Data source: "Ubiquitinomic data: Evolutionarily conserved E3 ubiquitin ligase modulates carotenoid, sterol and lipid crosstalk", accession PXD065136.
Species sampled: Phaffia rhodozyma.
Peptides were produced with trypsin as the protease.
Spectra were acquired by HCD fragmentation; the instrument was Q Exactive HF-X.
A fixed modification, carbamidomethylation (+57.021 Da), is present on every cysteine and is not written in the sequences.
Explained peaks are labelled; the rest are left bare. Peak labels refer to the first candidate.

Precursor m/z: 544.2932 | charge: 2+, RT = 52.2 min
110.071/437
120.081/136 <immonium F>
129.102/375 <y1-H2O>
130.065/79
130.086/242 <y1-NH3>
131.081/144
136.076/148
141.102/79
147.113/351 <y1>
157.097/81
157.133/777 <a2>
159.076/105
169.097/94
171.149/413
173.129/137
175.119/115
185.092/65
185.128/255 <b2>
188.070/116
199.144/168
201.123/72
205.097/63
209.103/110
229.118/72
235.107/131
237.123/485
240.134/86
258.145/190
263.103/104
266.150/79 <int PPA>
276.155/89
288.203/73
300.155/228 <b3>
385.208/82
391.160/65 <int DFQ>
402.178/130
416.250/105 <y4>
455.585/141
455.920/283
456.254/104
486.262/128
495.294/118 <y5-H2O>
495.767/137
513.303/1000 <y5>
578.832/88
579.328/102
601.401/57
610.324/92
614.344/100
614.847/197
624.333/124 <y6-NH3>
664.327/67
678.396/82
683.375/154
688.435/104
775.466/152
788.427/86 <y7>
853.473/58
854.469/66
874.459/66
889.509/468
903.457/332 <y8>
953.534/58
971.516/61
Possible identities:
1) AIDFQPPATK, probability 99%
PTMs: none | Calculated mass: 1086.5710 Da | Precursor mass error: +0.8 ppm | Backbone bonds with an ion: 5 of 9 | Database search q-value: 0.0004 | Species: Phaffia rhodozyma
Apparently also in the isolation window: VVNSSSIILR, charge 2, m/z 544.33; its peaks: y1 175.119, b2 199.144, y2 288.203, y5 601.401, y6 688.435, y7 775.466, y8 889.509